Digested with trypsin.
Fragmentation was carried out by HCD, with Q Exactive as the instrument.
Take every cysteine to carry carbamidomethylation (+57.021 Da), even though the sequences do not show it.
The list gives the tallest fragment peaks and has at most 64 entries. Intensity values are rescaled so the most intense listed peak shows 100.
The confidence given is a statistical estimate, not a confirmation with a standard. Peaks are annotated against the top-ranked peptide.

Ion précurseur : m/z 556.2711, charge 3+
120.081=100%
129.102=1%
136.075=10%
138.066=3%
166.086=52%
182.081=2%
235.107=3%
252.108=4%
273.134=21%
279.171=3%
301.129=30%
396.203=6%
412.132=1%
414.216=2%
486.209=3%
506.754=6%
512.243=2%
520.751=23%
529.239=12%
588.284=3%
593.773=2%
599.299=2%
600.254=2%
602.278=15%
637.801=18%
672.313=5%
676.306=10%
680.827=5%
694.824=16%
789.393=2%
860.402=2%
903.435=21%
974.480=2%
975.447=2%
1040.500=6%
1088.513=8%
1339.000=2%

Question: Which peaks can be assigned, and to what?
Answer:
166.086,y(1)
279.171,y(2)
301.129,b(2)
414.216,b(3)
529.239,b(4)
676.306,b(5)
789.393,b(6)
903.435,b(7)
1040.500,b(8)
520.751,b(8)^2
602.278,b(9)^2
637.801,b(10)^2
694.824,b(11)^2
974.480,y(8)-NH3
396.203,b(3)-H2O
512.243,b(8)-NH3^2
593.773,b(9)-NH3^2
273.134,a(2)
235.107,internal YA
252.108,internal NH
486.209,internal NHYA
120.081,immonium F
136.075,immonium Y

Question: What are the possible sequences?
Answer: HYLDFINHYANLF
Posterior probability: 99%
Runners-up: none close